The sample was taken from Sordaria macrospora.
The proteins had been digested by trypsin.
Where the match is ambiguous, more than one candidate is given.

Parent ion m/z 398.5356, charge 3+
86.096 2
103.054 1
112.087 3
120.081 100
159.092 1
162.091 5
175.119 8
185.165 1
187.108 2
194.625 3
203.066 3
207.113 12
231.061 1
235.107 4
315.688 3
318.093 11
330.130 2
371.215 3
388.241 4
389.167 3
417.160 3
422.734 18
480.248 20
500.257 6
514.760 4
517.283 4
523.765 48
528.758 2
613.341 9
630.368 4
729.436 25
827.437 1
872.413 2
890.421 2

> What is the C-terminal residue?
R, that is, arginine.

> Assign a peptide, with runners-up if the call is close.
FSDDVIEGRR (prob. 0.99)

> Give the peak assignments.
{"immonium L/I": 86.096, "immonium R-NH3": 112.087, "immonium F": 120.081, "y1": 175.119, "y3++": 194.625, "internal SD": 203.066, "a2": 207.113, "internal DD": 231.061, "b2": 235.107, "y5++": 315.688, "internal SDD": 318.093, "internal DDV": 330.130, "y3-NH3": 371.215, "y3": 388.241, "internal SDDV": 417.160, "y7++": 422.734, "y8++": 480.248, "y4-NH3": 500.257, "y9-H2O++": 514.760, "y4": 517.283, "y9++": 523.765, "y5-NH3": 613.341, "y5": 630.368, "y6": 729.436, "y7-NH3": 827.437}

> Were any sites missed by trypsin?
Uncut after R9; total 1.

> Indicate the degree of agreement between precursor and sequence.
Taking 398.5352 as the calculated m/z, the error equals +1.1 ppm.